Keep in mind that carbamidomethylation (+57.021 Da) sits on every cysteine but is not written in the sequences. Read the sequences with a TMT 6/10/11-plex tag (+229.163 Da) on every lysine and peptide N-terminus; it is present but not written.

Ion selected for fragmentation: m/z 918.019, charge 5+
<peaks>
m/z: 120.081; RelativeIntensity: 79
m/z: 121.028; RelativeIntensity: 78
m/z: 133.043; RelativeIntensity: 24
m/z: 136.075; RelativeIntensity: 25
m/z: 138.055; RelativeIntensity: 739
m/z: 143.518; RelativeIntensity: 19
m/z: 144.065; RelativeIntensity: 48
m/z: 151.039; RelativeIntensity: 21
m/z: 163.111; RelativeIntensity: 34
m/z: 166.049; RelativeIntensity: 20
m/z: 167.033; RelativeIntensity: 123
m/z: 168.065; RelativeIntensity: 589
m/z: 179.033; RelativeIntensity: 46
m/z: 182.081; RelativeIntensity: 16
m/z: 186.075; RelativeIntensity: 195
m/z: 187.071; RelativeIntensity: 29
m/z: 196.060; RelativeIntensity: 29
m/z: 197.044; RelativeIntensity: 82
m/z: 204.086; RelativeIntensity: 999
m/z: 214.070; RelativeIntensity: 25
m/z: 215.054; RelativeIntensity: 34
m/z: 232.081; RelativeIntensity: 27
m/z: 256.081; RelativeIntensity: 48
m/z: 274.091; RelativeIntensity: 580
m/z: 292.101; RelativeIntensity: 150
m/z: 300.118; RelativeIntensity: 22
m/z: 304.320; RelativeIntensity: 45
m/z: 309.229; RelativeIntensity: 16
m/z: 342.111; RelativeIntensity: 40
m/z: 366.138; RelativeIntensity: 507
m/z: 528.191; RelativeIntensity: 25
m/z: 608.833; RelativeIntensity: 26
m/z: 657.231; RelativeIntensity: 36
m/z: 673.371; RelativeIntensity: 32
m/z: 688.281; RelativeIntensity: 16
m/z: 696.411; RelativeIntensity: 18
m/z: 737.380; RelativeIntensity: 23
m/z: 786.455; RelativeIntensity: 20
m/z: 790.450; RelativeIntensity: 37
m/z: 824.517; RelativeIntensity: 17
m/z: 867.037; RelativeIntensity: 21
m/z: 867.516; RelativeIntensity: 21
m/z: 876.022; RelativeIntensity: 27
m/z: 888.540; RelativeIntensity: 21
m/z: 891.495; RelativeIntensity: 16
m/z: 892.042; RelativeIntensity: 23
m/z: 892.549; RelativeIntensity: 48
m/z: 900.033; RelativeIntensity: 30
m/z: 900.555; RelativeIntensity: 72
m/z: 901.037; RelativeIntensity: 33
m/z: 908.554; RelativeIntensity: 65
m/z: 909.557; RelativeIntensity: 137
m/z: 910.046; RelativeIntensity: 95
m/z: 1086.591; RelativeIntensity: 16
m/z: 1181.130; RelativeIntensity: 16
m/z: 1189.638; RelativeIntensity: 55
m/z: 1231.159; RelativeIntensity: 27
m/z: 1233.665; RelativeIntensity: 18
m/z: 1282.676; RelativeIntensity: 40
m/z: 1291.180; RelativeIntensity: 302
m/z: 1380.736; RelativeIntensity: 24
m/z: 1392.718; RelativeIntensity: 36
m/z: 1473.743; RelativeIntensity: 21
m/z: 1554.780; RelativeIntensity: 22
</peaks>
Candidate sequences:
* SVQEIQATFFYFTPNK, glycosylated (about 2206 Da of glycan, composition uncertain), taking the precursor as the M+2 isotope peak (0.90)
Annotated peaks:
m/z 120.08: imm(F)
m/z 136.08: imm(Y)
m/z 138.06: oxonium HexNAc fragment
m/z 144.07: oxonium HexNAc fragment
m/z 168.07: oxonium HexNAc-2H2O
m/z 186.08: oxonium HexNAc-H2O
m/z 204.09: oxonium HexNAc
m/z 274.09: oxonium NeuAc-H2O
m/z 292.10: oxonium NeuAc
m/z 366.14: oxonium HexHexNAc
m/z 528.19: oxonium Hex2HexNAc
m/z 657.23: oxonium HexHexNAcNeuAc
m/z 673.37: b4
m/z 737.38: Y3++++
m/z 786.46: b5
m/z 1086.59: b8
m/z 1189.64: Y0++
m/z 1233.67: b9
m/z 1291.18: Y1++
m/z 1380.74: b10
m/z 1392.72: Y2++
m/z 1473.74: Y3++
m/z 1554.78: Y4++

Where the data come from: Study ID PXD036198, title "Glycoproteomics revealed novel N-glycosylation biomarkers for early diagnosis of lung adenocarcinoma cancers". The origin of the sample is Homo sapiens. Recorded for this sample: material: blood plasma; extract: HILIC-enriched N-glycopeptides, deglycosylated with PNGase F; mixed groups: stage I lung adenocarcinoma and healthy controls. Proteins were proteolysed with trypsin. Spectra from Q Exactive HF, fragmentation method HCD.